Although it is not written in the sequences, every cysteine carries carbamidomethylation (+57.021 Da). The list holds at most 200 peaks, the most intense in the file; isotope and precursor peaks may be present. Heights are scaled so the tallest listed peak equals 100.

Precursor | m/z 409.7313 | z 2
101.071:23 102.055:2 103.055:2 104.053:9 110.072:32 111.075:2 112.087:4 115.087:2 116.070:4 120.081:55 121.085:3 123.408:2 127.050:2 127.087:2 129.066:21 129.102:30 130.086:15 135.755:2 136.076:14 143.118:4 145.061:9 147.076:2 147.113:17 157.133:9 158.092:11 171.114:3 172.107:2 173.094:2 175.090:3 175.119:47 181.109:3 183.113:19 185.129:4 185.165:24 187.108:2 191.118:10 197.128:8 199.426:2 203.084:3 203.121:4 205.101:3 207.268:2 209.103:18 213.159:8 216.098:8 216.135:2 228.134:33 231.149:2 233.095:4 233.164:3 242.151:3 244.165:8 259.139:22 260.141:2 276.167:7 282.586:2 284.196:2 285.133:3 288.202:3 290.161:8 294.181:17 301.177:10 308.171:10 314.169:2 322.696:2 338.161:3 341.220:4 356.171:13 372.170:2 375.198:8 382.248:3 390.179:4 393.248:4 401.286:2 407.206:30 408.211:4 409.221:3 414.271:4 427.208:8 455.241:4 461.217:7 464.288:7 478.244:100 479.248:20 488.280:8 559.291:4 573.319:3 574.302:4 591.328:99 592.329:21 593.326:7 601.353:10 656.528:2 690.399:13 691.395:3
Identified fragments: 101.07 is a2 | 104.05 is imm. M | 112.09 is imm. R-NH3 | 129.07 is b2 | 143.12 is int. AV-CO | 157.13 is int. LA-CO | 158.09 is y1-NH3 | 171.11 is int. AV | 175.09 is int. AM-CO | 175.12 is y1 | 185.13 is int. LA | 185.17 is int. VL-CO | 203.08 is int. AM | 205.10 is int. MT-CO | 213.16 is int. VL | 228.13 is b3 | 233.10 is int. MT | 259.14 is y2-NH3 | 260.14 is y2-NH3 13C | 276.17 is y2 | 284.20 is int. AVL | 341.22 is b4 | 390.18 is y3-NH3 | 407.21 is y3 | 408.21 is y3 13C | 461.22 is y4-NH3 | 478.24 is y4 | 479.25 is y4 13C | 573.32 is y5-H2O | 574.30 is y5-NH3 | 591.33 is y5 | 592.33 is y5 13C | 690.40 is y6
Peptide call: GAVLAMTR - 99%
Calculated mass: 817.4480 Da | Cleavages seen: 6 of 7 | Source protein: Short-chain dehydrogenase/reductase (NCU02480, V5IP82) | Protein positions: 168-175 | Protein's organism: Neurospora crassa | Observed mass: 817.448 Da | Stretches of unproven order: G1-A2

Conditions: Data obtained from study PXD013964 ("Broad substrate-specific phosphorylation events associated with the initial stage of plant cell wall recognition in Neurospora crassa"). Species sampled: Neurospora crassa. Sample conditions: strain: FGSC 2489; genotype: wild type; medium: Vogel's salts, pre-grown on 2% sucrose; treatment: glucomannodextrins; dose: 2 mM; time: 2 minute. The protein sample was treated with trypsin for digestion. What were the spectra measured on? Q Exactive.